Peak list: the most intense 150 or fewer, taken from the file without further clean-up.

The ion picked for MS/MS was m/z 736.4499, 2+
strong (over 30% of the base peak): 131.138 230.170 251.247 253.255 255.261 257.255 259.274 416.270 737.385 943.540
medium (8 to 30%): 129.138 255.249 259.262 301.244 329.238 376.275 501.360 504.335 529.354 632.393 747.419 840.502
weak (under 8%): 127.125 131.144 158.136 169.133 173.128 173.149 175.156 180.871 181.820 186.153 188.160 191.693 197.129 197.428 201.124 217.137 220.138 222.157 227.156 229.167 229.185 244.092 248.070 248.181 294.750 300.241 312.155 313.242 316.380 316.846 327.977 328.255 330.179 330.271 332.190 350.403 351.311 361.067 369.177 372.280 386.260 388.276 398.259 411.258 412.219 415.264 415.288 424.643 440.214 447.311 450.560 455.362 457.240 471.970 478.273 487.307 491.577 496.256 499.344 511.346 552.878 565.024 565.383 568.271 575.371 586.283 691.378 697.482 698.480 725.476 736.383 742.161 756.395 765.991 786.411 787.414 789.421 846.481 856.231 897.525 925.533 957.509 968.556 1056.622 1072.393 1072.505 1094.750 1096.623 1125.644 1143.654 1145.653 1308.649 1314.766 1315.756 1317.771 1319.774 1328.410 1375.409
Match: [TMT6plex]-VSLPVDGAQK[TMT6plex] (99%)
PTMs: a TMT 6/10/11-plex tag on the N-terminus and a TMT 6/10/11-plex tag on K10
Monoisotopic mass: 1470.8812 Da
Mass error: +2.8 ppm
Cleavages seen: 9 of 9
Source protein: Uncharacterized protein (MGAL_10B009236, A0A8B6CCQ9)
Residues: 46-55
Species: Mytilus galloprovincialis
Observed mass: 1470.885 Da
Peak assignments: [(230.170, "tag ion"), (416.270, "b2"), (943.540, "y7"), (131.138, "reporter"), (329.238, "b1"), (632.393, "y4"), (529.354, "b3"), (301.244, "a1"), (501.360, "a3"), (376.275, "y1"), (747.419, "y5"), (129.138, "reporter"), (840.502, "b6"), (504.335, "y2"), (1143.654, "y9"), (388.276, "a2"), (312.155, "int PVD"), (398.259, "b2-18"), (127.125, "reporter"), (1056.622, "y8"), (575.371, "y3"), (846.481, "y6"), (897.525, "b7"), (511.346, "b3-18"), (697.482, "a5"), (968.556, "b8"), (131.144, "reporter"), (725.476, "b5"), (440.214, "int PVDGA"), (568.271, "int PVDGAQ"), (1125.644, "y9-18"), (1096.623, "b9"), (925.533, "y7-18"), (244.092, "int DGA"), (369.177, "int PVDG"), (487.307, "y2-17"), (698.480, "a5 iso1")]

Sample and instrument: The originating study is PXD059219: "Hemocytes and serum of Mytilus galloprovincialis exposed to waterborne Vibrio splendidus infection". Sample source (organism): Mytilus galloprovincialis. Sample details: run type: fraction series; material: hemocytes; tmt mix: 5 control and 5 Vibrio splendidus infected pools; fraction: high pH fraction 5. The proteins underwent trypsin digestion. Acquisition was done on LTQ Orbitrap Elite.